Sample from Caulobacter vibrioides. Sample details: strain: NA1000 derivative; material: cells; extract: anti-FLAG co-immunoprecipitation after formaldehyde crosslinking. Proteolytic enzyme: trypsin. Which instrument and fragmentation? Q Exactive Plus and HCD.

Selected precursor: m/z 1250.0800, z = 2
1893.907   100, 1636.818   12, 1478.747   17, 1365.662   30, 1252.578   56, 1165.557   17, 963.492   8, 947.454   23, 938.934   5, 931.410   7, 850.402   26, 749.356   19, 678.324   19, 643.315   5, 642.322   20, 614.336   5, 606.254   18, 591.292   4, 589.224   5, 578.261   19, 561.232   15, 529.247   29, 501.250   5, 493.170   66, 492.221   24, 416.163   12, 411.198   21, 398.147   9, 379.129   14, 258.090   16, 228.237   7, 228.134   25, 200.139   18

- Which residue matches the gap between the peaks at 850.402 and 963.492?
  Spacing 113.090 -> leucine or isoleucine (L/I), residue mass 113.084.

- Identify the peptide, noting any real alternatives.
  NLC(triox)NIPC(cam)SALLSSDITASVNC(cam)AK
Confidence: 90%
Alternative assignments: none found

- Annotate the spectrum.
  1893.907 is y18; 493.170 is b4; 1252.578 is y12; 1365.662 is y13; 529.247 is int PC(cam)SAL; 850.402 is y8; 228.134 is b2; 492.221 is y4; 947.454 is y18++; 642.322 is int PC(cam)SALL; 749.356 is y7; 678.324 is y6; 578.261 is a5; 200.139 is a2; 606.254 is b5; 1478.747 is y14; 1165.557 is y11; 258.090 is int PC(cam); 379.129 is b3; 1636.818 is y16; 963.492 is y9; 589.224 is b5-NH3; 938.934 is y18-NH3++; 591.292 is y5

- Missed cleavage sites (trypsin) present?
  None were missed.